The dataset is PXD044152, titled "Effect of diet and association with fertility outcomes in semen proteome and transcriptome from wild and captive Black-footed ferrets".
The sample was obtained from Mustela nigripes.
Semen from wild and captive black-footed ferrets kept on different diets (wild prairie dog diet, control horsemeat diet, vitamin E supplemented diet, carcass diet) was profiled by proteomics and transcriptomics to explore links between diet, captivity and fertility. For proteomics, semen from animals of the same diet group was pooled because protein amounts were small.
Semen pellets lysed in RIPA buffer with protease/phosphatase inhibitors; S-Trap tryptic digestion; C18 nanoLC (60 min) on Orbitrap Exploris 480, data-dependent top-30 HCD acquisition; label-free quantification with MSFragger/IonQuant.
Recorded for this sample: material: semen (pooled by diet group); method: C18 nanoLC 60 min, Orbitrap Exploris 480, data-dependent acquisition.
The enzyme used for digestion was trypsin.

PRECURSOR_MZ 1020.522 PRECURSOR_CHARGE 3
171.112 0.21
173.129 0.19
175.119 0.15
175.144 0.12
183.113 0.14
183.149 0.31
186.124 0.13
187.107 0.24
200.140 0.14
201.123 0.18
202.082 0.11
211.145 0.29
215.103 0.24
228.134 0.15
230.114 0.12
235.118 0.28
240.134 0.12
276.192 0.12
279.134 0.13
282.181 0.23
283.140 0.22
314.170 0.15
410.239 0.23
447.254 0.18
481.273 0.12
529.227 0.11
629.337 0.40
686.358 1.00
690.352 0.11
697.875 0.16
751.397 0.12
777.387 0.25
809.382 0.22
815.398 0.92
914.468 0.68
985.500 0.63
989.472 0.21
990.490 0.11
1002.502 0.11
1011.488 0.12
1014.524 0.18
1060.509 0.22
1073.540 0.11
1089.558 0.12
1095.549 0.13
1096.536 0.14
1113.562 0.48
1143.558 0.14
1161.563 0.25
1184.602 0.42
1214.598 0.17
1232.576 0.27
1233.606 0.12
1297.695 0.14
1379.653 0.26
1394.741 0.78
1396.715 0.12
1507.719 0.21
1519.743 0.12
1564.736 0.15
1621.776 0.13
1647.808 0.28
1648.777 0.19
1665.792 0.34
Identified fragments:
- 175.119: y1 +R
- 629.337: y6
- 686.358: y7 +G
- 815.398: y8 +E
- 914.468: y9 +V
- 985.500: y10 +A
- 1113.562: y11 +Q
- 1184.602: y12 +A
- 1297.695: y13 +L
- 1394.741: y14 +P
- 697.875: y14^2
- 215.103: b2 +DV
- 314.170: b3 +V
- 989.472: b8
- 1060.509: b9 +A
- 1161.563: b10 +T
- 1379.653: b12 +AF
- 1507.719: b13 +Q
- 1564.736: b14 +G
- 1665.792: b15 +T
- 1073.540: b20^2
- 1095.549: y11-H2O
- 1096.536: y11-NH3
- 1143.558: b10-H2O
- 1214.598: b11-H2O
- 1648.777: b15-NH3
- 187.107: a2
- 171.112: int. AV
- 183.149: int. PL-CO
- 211.145: int. PL
- 282.181: int. PLA
- 410.239: int. PLAQ
- 481.273: int. PLAQA
Likeliest peptide: DVVFDYLHATAFQGTPLAQAVEGPSGNVR
Confidence: very likely, 90%
Modified residues: none
Theoretical neutral mass: 3058.5148 Da
Explained intensity: 68%
Bond coverage: 18 of 28
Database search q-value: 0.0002
Residues the ladder does not order: D1-V2, F4-H8, A11-F12, P24-V28